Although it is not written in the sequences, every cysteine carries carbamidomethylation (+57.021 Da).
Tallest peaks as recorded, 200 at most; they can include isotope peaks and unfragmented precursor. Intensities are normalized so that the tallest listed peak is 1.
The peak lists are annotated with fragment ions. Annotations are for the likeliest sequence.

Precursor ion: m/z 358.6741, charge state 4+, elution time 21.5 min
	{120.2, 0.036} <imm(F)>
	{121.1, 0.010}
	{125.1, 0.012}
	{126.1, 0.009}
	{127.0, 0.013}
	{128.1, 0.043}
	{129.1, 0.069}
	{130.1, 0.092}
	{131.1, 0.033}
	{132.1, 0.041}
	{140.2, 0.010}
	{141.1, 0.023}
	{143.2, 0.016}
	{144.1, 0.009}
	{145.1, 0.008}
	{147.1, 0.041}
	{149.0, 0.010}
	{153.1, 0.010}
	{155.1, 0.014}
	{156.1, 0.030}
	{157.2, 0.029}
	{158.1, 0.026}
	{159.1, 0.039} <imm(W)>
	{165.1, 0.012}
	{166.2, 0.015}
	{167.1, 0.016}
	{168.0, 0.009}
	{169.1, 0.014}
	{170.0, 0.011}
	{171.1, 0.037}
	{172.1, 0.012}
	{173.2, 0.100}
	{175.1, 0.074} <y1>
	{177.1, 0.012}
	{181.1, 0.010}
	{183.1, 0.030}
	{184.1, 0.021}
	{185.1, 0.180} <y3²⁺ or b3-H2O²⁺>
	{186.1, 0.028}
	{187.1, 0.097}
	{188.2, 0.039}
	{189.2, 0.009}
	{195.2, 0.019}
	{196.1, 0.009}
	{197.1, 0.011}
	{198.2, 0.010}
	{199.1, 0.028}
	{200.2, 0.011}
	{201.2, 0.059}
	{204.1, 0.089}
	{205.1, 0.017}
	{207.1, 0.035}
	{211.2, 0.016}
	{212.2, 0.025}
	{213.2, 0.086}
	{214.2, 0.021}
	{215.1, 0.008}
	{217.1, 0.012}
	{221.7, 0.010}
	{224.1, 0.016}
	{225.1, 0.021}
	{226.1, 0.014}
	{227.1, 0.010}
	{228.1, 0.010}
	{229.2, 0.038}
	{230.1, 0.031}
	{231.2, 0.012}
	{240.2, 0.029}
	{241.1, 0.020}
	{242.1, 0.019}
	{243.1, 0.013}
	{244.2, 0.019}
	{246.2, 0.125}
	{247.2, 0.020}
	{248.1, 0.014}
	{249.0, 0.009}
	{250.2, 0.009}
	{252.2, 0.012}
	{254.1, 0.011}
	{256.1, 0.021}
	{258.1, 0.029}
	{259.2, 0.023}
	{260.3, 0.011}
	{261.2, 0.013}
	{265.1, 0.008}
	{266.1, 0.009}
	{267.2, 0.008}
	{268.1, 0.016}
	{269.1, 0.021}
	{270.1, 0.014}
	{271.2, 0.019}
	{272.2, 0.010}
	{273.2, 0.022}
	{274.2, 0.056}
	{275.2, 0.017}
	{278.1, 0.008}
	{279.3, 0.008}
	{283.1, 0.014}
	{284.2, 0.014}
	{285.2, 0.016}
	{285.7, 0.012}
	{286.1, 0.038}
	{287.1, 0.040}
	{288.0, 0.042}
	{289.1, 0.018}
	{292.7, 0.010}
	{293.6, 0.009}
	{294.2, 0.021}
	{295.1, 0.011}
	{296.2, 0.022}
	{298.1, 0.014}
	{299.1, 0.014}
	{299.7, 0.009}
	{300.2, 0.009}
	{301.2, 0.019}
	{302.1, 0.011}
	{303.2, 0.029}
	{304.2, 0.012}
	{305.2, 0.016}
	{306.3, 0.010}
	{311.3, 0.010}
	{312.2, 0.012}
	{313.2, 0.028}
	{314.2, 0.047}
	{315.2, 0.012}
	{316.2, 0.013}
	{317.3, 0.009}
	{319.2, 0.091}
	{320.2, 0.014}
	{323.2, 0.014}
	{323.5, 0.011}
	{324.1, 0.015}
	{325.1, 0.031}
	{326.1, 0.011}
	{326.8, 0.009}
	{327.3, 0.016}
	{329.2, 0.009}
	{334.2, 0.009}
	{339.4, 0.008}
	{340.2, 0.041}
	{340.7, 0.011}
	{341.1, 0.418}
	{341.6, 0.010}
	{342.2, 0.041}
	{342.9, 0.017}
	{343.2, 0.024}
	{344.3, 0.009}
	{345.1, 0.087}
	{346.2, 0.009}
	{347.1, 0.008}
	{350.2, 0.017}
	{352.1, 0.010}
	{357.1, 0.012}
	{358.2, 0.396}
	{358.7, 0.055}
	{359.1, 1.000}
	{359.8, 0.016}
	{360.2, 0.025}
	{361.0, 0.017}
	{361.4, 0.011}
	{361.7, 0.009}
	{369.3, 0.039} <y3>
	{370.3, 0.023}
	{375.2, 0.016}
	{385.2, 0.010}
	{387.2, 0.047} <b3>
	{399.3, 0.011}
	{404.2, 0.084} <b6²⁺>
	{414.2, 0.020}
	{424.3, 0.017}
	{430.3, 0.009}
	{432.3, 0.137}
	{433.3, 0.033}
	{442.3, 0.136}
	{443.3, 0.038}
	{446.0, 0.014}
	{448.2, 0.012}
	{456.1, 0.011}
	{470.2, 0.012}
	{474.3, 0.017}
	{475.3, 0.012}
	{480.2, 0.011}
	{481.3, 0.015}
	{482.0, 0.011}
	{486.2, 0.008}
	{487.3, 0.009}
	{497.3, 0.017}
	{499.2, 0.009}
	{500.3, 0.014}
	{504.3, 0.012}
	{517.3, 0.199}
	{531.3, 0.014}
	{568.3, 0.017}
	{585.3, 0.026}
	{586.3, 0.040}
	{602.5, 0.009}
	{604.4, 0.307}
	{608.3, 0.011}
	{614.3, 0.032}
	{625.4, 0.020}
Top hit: KEEWSFGAQGHR - almost certain, 98%
Modifications: none
Calculated mass: 1430.6691 Da
Error: -1.3 ppm
Backbone bonds with an ion: 4 of 11
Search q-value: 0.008
Protein match: BCLAF1 and THRAP3 family member 3 (Bclaf3, A2AG58)
Taxon: Mus musculus
Precursor neutral mass: 1430.667 Da

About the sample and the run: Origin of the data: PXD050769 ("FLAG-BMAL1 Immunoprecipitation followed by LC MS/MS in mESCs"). The sample was obtained from Mus musculus. The study maps the nuclear interactome of the circadian transcription factor BMAL1 in mouse embryonic stem cells. Anti-FLAG immunoprecipitations from nuclear extracts of FLAG-BMAL1 expressing cells are compared with control immunoprecipitations from parental JM8 cells, in duplicate. Experimental condition: strain: embryonic stem cells; material: nuclear extract; genotype: FLAG-BMAL1 expressing; treatment: anti-FLAG immunoprecipitation; extract: anti-FLAG pull-down, on-bead tryptic digest. The protein sample was treated with trypsin for digestion. Tandem mass spectra were obtained on LTQ Orbitrap by means of HCD fragmentation. Low-resolution MS/MS; allow 0.5 m/z on fragment masses.